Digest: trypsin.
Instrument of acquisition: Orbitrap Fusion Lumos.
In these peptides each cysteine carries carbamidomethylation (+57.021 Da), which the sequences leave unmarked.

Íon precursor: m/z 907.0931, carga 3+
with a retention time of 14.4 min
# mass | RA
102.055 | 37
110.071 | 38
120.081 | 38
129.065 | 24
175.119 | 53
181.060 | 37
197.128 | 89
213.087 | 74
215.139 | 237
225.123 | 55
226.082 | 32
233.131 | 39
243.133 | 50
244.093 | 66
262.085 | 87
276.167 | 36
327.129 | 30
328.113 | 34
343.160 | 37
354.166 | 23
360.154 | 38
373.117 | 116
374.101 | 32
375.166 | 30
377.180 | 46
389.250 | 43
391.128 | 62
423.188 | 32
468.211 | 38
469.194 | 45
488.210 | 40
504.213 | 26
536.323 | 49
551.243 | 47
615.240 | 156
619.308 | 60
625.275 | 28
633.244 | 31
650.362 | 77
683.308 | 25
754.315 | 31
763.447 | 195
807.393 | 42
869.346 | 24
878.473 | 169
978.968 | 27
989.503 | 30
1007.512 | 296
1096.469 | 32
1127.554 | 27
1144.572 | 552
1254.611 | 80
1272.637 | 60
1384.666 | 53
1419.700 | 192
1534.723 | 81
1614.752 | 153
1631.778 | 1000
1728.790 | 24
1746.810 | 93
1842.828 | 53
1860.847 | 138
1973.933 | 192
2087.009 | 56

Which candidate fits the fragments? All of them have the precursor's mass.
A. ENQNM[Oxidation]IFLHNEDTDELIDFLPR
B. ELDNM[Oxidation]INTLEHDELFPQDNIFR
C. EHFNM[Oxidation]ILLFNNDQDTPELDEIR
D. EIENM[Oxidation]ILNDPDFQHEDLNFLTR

D, peptide EIENM[Oxidation]ILNDPDFQHEDLNFLTR. Matches among the b and y ions: 4 for A, 2 for B, 1 for C and 18 for D.

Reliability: 99%
Annotated peaks: a(1) at 102.06 | imm. H at 110.07 | imm. F at 120.08 | y(1) at 175.12 | int. DP at 213.09 | a(2) at 215.14 | b(2)-H2O at 225.12 | int. EN-H2O at 226.08 | b(2) at 243.13 | int. EN at 244.09 | int. NM[Oxidation] at 262.09 | y(2) at 276.17 | int. NDP at 327.13 | int. DPD at 328.11 | int. LND at 343.16 | b(3)-H2O at 354.17 | int. PDF at 360.15 | int. ENM[Oxidation]-H2O at 373.12 | y(3) at 389.25 | int. ENM[Oxidation] at 391.13 | b(4)-H2O at 468.21 | b(4)-NH3 at 469.19 | int. PDFQ at 488.21 | int. IENM[Oxidation] at 504.21 | y(4) at 536.32 | b(5)-H2O at 615.24 | int. PDFQH at 625.28 | y(5) at 650.36 | int. PDFQHE at 754.32 | y(6) at 763.45 | y(13)-H2O++ at 807.39 | y(7) at 878.47 | y(8)-H2O at 989.50 | y(8) at 1007.51 | y(9)-NH3 at 1127.55 | y(9) at 1144.57 | y(10)-H2O at 1254.61 | y(10) at 1272.64 | y(11) at 1419.70 | y(12) at 1534.72 | y(13)-NH3 at 1614.75 | y(13) at 1631.78 | y(14)-H2O at 1728.79 | y(14) at 1746.81 | y(15)-H2O at 1842.83 | y(15) at 1860.85 | y(16) at 1973.93 | y(17) at 2087.01